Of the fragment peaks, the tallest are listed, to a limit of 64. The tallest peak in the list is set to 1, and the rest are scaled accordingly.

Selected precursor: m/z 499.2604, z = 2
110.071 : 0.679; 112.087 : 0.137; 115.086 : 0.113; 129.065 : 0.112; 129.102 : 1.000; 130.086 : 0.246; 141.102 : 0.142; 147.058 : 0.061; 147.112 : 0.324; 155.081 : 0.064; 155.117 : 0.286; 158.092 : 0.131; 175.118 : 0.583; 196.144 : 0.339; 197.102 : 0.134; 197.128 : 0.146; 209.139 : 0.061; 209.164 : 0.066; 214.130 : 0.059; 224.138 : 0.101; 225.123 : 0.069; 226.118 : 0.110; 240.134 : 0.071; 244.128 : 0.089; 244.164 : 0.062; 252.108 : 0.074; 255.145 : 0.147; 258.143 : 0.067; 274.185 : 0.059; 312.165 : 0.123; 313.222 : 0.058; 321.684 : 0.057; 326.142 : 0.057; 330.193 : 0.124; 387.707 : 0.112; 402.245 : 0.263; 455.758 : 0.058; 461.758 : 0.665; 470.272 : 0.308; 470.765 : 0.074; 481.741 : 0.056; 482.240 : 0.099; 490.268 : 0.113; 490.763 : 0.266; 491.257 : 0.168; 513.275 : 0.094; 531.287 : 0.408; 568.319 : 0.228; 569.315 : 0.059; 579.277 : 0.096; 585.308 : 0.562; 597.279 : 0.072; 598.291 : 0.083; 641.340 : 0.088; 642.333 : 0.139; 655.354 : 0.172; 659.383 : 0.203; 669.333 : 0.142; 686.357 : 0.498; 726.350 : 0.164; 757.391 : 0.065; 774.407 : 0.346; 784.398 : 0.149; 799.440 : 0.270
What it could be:
1. GRESPAAGPR [0.99]
Monoisotopic mass: 996.5101 Da
Precursor mass error: -3.8 ppm
Share of listed intensity explained: 20%
Protein match: Bromodomain adjacent to zinc finger domain protein 2A (BAZ2A, Q9UIF9)
Neutral mass: 996.506 Da
Stretches of unproven order: G1-R2, P5-A6
Interpreted peaks: 112.087 (Imm-R-NH3), 158.092 (y1-NH3), 175.118 (y1), 197.102 (b2-NH3), 214.130 (b2), 255.145 (y2-NH3), 312.165 (y3-NH3), 326.142 (b3-NH3), 568.319 (y6), 598.291 (b6), 641.340 (a7), 655.354 (y7), 669.333 (b7), 726.350 (b8), 784.398 (y8)

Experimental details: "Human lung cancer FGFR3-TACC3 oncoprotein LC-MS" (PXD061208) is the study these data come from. The sample under study is from Homo sapiens. The study looks for interaction partners that may mediate oncogenesis driven by the FGFR3-TACC3 fusion in lung cancer. FLAG immunoprecipitates from A549 cells expressing FGFR3 or one of two FGFR3-TACC3 fusion variants (FTS, FTL) were analysed by label-free quantitative proteomics. Recorded for this sample: strain: A549; material: cell lysate immunoprecipitate; genotype: FGFR3 overexpression; extract: anti-FLAG immunoprecipitation. Digestion of the proteins employed trypsin. Spectra from Orbitrap Exploris 480, fragmentation method HCD.